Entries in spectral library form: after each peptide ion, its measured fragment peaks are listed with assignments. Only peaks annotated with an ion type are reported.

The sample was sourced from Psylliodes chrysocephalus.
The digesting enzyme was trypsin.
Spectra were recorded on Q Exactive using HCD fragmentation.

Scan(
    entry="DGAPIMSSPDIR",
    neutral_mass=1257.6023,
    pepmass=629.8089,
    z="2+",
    mz=[141.102, 169.097, 173.056, 175.119, 183.149, 211.144, 216.097, 244.092, 288.203, 341.145, 342.184, 454.230, 500.284, 508.266, 587.315, 674.347, 805.387, 918.471, 1015.524],
    height=[7, 6, 41, 14, 86, 58, 6, 19, 69, 11, 10, 6, 11, 56, 17, 50, 100, 21, 35],
    ann=["internal AP-CO", "internal AP", "b2", "y1", "internal PI-CO", "internal PI", "a3", "b3", "y2", "b4", "internal PIM", "b5", "y4", "y9^2", "y5", "y6", "y7", "y8", "y9"]
)
How sure: high

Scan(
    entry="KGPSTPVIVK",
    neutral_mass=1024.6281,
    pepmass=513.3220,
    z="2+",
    mz=[72.082, 74.061, 84.081, 86.097, 101.108, 129.102, 130.086, 147.113, 246.182, 420.762, 555.388, 667.373, 780.451, 840.517, 897.544],
    height=[29, 6, 73, 71, 6, 100, 18, 58, 24, 17, 7, 21, 19, 16, 29],
    ann=["Imm-V", "Imm-T", "Imm-K-NH3", "Imm-L/I", "a1", "y1-H2O", "y1-NH3", "y1", "y2", "y8^2", "y5", "b7", "b8", "y8", "y9"]
)
How sure: high